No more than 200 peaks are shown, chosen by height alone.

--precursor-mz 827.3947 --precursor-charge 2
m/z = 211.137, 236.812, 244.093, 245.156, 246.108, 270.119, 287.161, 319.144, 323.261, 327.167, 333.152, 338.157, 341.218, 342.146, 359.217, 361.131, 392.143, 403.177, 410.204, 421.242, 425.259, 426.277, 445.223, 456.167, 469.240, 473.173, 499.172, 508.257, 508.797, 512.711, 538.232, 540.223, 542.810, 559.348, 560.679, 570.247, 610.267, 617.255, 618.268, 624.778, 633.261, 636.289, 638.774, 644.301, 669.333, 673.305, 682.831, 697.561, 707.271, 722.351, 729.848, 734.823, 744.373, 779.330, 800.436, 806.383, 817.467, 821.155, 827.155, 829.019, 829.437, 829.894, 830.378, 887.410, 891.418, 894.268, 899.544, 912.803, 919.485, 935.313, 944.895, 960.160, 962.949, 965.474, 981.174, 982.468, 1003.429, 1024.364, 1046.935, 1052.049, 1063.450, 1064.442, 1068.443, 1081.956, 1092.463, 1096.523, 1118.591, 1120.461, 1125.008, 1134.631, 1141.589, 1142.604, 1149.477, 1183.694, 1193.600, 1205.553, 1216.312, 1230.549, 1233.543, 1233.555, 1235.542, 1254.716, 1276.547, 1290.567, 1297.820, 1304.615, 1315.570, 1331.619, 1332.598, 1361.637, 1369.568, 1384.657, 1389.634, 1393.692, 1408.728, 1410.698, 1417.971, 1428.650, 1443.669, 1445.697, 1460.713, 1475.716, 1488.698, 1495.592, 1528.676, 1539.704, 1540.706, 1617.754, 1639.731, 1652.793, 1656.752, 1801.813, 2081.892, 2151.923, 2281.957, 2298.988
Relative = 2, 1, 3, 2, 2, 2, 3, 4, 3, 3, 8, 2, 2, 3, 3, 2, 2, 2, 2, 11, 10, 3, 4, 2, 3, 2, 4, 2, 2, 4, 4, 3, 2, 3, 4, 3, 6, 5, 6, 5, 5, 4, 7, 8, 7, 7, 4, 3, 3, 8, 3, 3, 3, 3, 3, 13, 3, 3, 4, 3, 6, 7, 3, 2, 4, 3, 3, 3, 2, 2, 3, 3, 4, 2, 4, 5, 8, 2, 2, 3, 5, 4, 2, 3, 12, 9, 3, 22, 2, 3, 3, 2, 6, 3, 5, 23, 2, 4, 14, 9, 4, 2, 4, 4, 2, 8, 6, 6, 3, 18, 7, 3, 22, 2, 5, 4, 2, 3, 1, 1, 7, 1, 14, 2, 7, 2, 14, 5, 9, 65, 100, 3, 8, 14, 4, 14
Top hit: LPMC[+57.0215]DKC[+57.0215]GTGIVGVF
Probability correct: 0.99
Runners-up: none
Modifications: carbamidomethylation on C4 and carbamidomethylation on C7
Elemental formula: C71H116N18O21S3
Calculated monoisotopic mass: 1652.7725 Da
Mass error: +1.4 ppm
Backbone bonds with an ion: 9 of 14
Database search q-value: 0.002
Protein: PDZ and LIM domain protein 1 (PDLIM1, O00151)
Residues: 257-271
Species: Homo sapiens
Specificity: one end was not made by the enzyme
Order taken from the database: M3-D5, K6-T9
Annotation: y4+ at 421.24, y13+ at 1443.67, y14+ at 1540.71, b5+ at 617.26, b9+ at 1063.45, b10+ at 1120.46, b11+ at 1233.54, b12+ at 1332.60, b13+ at 1389.63, b14+ at 1488.70, b12-NH3+ at 1315.57, a10+ at 1092.46, a11+ at 1205.55, a12+ at 1304.62, a13+ at 1361.64, a14+ at 1460.71

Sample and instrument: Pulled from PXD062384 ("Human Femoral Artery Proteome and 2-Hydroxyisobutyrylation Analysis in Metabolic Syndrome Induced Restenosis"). The sample was taken from Homo sapiens. Proteins were subjected to digestion with trypsin. What were the spectra measured on? timsTOF Pro. These are deconvoluted peaks, so an ion of higher charge, the precursor included, can appear at its 1+ m/z.